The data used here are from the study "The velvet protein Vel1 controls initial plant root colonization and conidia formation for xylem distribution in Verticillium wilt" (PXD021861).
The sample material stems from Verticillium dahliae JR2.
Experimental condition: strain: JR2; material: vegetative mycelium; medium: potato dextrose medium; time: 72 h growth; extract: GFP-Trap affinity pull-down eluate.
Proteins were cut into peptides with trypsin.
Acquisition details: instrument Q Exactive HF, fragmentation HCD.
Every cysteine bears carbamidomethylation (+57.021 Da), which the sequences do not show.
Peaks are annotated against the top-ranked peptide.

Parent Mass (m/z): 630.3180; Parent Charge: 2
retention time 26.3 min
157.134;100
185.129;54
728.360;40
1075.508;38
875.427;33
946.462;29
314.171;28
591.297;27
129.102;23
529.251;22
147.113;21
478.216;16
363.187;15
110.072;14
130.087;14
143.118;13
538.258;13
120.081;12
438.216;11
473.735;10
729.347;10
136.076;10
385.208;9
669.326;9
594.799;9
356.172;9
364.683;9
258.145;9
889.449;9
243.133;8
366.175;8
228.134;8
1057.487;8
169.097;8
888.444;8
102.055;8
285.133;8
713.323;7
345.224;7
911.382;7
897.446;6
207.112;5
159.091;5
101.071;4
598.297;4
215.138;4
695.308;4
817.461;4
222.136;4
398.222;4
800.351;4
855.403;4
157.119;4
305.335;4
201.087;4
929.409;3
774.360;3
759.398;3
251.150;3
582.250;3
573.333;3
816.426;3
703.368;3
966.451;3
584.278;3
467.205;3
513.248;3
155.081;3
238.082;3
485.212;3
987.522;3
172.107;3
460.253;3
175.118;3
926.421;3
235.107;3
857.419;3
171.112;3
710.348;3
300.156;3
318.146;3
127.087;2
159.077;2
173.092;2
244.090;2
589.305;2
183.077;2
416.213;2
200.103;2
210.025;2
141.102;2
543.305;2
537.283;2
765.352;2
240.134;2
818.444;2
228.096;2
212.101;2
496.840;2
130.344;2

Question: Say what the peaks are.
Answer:
102.06 E immonium
110.07 H immonium
120.08 F immonium
129.10 y1-H2O
130.09 y1-NH3
147.11 y1
157.13 a2
173.09 internal-EA-CO
183.08 internal-EA-H2O
185.13 b2
201.09 internal-EA
215.14 internal-LE-CO
243.13 internal-LE
251.15 internal-HL
258.15 y2-H2O
285.13 internal-FH
314.17 b3
356.17 y6-NH3^2+
363.19 y3
364.68 y6^2+
366.18 internal-HLD
385.21 b4
398.22 internal-FHL
438.22 y7^2+
473.74 y8^2+
478.22 y4
485.21 internal-EAFH
513.25 internal-FHLD
529.25 y9-H2O^2+
538.26 y9^2+
591.30 y5
594.80 y10^2+
710.35 y6-H2O
728.36 y6
857.42 y7-H2O
875.43 y7
897.45 b8
946.46 y8
1057.49 y9-H2O
1075.51 y9

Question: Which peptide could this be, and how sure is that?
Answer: ALEAFHLDSEK [very strong, 99%]